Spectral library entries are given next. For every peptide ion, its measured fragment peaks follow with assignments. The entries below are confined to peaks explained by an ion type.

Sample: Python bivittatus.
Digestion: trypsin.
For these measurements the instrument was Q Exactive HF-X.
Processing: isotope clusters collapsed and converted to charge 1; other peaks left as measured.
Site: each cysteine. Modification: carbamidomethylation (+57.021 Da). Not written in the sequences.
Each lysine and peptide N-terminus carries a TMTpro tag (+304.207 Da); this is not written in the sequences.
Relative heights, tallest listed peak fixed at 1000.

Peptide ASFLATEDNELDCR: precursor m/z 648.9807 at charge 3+
• m=610.353;h=1000 = b3
• m=335.150;h=729 = y2
• m=723.437;h=565 = b4
• m=463.284;h=275 = b2
• m=794.474;h=251 = b5
• m=120.081;h=236 = imm. F
• m=806.347;h=226 = y6
• m=582.357;h=194 = a3
• m=563.261;h=168 = y4
• m=1050.416;h=166 = y8
• m=1151.464;h=157 = y9
• m=592.342;h=141 = b3-18
• m=175.119;h=139 = y1
• m=921.374;h=137 = y7
• m=376.252;h=123 = b1
• m=450.177;h=122 = y3
• m=305.215;h=94 = cleaved tag
• m=692.304;h=85 = y5
• m=695.441;h=82 = a4
• m=445.273;h=73 = b2-18
• m=318.123;h=68 = y2-17
• m=1032.404;h=60 = y8-18
• m=203.103;h=59 = int(TE-28)
• m=877.512;h=52 = b6-18
• m=231.098;h=46 = int(TE)
• m=789.320;h=44 = y6-17
• m=155.081;h=42 = int(AT-18)
• m=674.293;h=39 = y5-18
• m=158.092;h=34 = y1-17
• m=346.125;h=34 = int(TED)
• m=359.120;h=33 = int(EDN)
• m=173.092;h=30 = int(AT)
• m=213.087;h=30 = int(TE-18)
• m=905.351;h=27 = y7-17 M+1
• m=1134.440;h=26 = y9-17
• m=904.349;h=25 = y7-17
• m=348.257;h=24 = a1
• m=112.087;h=23 = imm. R-17
• m=341.110;h=23 = int(EDN-18)
• m=895.521;h=23 = b6
• m=145.097;h=22 = int(AT-28)
ID confidence: 99%

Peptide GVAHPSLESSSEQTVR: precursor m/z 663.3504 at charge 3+
• m=532.341;h=1000 = b3
• m=1319.643;h=737 = y12
• m=669.400;h=737 = b4
• m=110.072;h=700 = imm. H
• m=893.432;h=532 = y8
• m=1022.474;h=479 = y9
• m=1222.590;h=455 = y11
• m=641.405;h=382 = a4
• m=1135.558;h=347 = y10
• m=461.304;h=272 = b2
• m=806.400;h=200 = y7
• m=185.092;h=171 = int(PS)
• m=835.474;h=170 = b6-18
• m=853.484;h=130 = b6
• m=175.119;h=129 = y1
• m=1301.629;h=128 = y12-18
• m=157.097;h=111 = int(PS-28)
• m=719.367;h=100 = y6
• m=280.165;h=98 = int(PSL-18)
• m=167.081;h=92 = int(PS-18)
• m=503.294;h=91 = y4
• m=1204.579;h=85 = y11-18
• m=1004.463;h=82 = y9-18
• m=362.236;h=70 = b1
• m=1095.611;h=66 = b8
• m=298.176;h=65 = int(PSL)
• m=504.346;h=62 = a3
• m=433.309;h=59 = a2
• m=948.558;h=58 = b7-18
• m=427.219;h=52 = int(PSLE)
• m=235.119;h=47 = int(HP)
• m=173.128;h=45 = int(SL-28)
• m=825.489;h=42 = a6
• m=1456.698;h=40 = y13
• m=632.335;h=36 = y5
• m=201.123;h=34 = int(SL)
• m=1117.547;h=31 = y10-18
• m=383.729;h=27 = b5^2
• m=375.235;h=25 = y3
• m=719.848;h=25 = y13-18^2
• m=875.422;h=24 = y8-18
• m=243.134;h=24 = int(LE)
• m=1164.632;h=22 = b9-18
• m=274.187;h=19 = y2
• m=209.103;h=19 = int(AH)
• m=158.092;h=17 = y1-17
ID confidence: 99%